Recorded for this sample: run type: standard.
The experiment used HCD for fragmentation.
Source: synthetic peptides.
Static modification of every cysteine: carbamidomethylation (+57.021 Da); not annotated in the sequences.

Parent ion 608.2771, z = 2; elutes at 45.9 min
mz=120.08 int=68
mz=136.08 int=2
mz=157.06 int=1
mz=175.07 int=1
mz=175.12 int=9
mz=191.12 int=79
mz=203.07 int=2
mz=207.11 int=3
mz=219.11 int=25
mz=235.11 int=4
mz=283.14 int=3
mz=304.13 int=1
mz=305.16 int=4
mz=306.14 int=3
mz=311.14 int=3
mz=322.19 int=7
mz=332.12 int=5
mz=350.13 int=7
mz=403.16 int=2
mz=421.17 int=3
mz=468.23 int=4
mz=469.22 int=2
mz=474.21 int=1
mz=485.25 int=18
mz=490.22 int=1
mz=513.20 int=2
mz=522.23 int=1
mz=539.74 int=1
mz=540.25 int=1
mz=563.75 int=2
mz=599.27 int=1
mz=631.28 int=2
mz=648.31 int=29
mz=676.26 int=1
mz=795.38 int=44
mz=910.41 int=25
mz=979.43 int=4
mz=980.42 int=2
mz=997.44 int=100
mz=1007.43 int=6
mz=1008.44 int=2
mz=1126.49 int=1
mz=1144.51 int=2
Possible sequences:
  AFSDFYYFR 0.99
Mods: none; Monoisotopic mass: 1214.5397 Da; Error: -0.0 ppm; Explained intensity: 96%; Bonds covered: 8 of 8; Neutral mass: 1214.540 Da
Peak annotations: imm. F at 120.08, imm. Y at 136.08, int(SD-CO) at 175.07, y1 at 175.12, a2 at 191.12, int(SD) at 203.07, int(FS-CO) at 207.11, b2 at 219.11, int(FS) at 235.11, int(FY-CO) at 283.14, y2-NH3 at 305.16, b3 at 306.14, int(FY) at 311.14, y2 at 322.19, int(FSD-H2O) at 332.12, int(FSD) at 350.13, b4-H2O at 403.16, b4 at 421.17, y3-NH3 at 468.23, y3 at 485.25, y7-H2O 2+ at 490.22, int(SDFY) at 513.20, y8-H2O 2+ at 563.75, precursor-H2O 2+ at 599.27, y4-NH3 at 631.28, y4 at 648.31, y5 at 795.38, y6 at 910.41, y7-H2O at 979.43, y7-NH3 at 980.42, y7 at 997.44, y8-H2O at 1126.49, y8 at 1144.51